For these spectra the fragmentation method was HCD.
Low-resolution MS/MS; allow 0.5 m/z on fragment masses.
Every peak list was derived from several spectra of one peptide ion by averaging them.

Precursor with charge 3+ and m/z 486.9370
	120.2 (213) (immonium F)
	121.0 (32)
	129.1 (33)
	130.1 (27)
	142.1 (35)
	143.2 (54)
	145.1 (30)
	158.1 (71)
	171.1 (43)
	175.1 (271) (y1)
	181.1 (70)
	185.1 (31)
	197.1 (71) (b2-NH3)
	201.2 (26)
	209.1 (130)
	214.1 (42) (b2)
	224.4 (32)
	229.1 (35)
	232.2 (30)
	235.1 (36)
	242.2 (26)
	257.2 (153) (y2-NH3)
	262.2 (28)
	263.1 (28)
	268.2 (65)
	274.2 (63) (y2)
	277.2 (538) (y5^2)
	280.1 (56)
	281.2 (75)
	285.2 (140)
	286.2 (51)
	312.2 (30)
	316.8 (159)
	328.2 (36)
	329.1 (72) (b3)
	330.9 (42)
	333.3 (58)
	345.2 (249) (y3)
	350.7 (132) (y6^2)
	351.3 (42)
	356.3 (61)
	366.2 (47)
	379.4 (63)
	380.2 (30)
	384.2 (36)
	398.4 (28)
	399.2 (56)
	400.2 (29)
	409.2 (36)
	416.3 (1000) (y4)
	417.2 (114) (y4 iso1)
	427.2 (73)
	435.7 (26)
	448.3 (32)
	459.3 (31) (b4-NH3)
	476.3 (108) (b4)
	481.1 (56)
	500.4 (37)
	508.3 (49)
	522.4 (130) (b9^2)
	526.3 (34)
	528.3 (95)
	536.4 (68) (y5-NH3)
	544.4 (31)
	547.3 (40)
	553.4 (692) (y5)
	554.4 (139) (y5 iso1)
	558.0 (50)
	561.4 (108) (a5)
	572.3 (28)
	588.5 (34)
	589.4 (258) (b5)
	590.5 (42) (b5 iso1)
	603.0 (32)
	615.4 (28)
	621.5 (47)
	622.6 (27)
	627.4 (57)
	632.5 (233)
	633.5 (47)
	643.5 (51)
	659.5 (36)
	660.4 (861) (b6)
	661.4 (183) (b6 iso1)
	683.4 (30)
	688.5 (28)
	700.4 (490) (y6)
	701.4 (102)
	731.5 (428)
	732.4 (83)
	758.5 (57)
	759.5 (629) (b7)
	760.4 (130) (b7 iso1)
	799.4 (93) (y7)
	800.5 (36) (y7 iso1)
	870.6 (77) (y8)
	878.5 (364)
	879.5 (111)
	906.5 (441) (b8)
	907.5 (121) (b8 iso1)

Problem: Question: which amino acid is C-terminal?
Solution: That is arginine (R).

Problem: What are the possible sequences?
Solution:
1. GRDFLAVFHAAVR (99%)

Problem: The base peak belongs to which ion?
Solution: The ion y4 gives the peak at m/z 416.3; it corresponds to the last 4 residues (AAVR), charge 1+.

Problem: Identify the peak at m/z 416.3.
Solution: The peak at m/z 416.3 is assigned to y4, which represents the last 4 residues (AAVR), charge 1+.

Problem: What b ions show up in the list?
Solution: b2, b3, b4, b5, b6, b7, b8 and b9.